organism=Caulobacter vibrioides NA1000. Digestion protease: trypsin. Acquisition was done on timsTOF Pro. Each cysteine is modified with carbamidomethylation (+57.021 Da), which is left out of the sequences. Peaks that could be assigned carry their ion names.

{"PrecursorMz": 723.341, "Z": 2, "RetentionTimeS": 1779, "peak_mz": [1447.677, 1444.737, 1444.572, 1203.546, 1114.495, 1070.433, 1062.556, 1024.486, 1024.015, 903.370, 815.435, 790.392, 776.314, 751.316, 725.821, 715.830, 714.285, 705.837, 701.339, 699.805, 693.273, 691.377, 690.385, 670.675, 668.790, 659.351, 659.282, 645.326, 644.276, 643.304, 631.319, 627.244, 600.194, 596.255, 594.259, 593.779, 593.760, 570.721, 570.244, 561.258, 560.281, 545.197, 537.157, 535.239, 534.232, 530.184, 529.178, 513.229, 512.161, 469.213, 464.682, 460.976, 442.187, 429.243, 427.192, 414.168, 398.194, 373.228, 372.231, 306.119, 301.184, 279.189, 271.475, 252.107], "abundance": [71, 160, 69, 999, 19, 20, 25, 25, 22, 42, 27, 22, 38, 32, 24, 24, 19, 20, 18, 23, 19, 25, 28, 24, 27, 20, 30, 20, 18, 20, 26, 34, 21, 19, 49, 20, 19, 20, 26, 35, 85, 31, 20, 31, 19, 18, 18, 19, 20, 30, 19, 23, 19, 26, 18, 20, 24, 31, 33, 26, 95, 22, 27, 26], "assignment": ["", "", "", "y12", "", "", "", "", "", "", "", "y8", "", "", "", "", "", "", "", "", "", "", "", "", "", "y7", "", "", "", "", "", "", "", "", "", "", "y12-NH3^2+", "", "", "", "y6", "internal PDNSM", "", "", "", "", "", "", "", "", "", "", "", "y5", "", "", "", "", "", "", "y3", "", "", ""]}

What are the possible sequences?
EIPDNSMVMGAPGK
Probability correct: 0.99